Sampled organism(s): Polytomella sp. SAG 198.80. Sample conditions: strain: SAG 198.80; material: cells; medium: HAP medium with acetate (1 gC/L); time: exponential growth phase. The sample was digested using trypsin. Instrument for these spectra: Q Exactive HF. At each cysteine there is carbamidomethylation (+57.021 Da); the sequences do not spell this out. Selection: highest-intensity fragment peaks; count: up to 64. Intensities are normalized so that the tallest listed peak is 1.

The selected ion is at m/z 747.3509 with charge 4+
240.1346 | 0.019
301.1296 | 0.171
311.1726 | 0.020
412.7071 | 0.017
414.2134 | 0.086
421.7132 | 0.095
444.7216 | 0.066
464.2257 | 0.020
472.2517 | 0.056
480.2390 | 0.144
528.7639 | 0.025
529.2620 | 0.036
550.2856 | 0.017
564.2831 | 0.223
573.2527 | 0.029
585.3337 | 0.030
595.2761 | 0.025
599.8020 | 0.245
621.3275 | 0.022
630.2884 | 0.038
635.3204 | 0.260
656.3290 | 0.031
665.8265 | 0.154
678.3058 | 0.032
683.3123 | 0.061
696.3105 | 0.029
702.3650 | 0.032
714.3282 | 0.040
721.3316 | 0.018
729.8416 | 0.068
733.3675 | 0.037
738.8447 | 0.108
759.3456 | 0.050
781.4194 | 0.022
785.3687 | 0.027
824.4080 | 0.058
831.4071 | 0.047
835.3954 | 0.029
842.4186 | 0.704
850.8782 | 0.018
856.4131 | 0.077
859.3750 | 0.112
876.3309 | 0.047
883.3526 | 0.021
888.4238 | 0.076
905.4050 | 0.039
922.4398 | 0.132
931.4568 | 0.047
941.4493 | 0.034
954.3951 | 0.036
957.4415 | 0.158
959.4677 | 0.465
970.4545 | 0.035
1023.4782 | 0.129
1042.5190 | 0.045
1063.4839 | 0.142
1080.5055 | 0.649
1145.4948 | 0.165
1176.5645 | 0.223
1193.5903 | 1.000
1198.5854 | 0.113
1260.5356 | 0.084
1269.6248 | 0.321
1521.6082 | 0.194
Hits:
1. TVVHQHEGAPAAAPVSSSDGMDPCISHTK - 0.99
Formula: C124H196N38O44S2
Theoretical neutral mass: 2985.3709 Da
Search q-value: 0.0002
Stretches of unproven order: T1-H6, P14-V15, G20-M21, P23-C24, S26-K29
Ion assignments:
m/z 240.1346: int(APA)
m/z 311.1726: int(APAA)
m/z 412.7071: y7-H2O 2+
m/z 421.7132: y7 2+
m/z 444.7216: b8 2+
m/z 472.2517: y4
m/z 480.2390: b9 2+
m/z 528.7639: b10 2+
m/z 564.2831: b11 2+
m/z 573.2527: y10 2+
m/z 585.3337: y5
m/z 599.8020: b12 2+
m/z 635.3204: b13 2+
m/z 696.3105: int(PCISHT)
m/z 702.3650: b6
m/z 733.3675: b15 2+
m/z 824.4080: y7-H2O
m/z 831.4071: b7
m/z 842.4186: y7
m/z 850.8782: y16-NH3 2+
m/z 859.3750: y16 2+
m/z 888.4238: b8
m/z 941.4493: b9-H2O
m/z 957.4415: y8
m/z 959.4677: b9
m/z 1145.4948: y10
m/z 1198.5854: b12
m/z 1260.5356: y11
m/z 1269.6248: b13
m/z 1521.6082: y14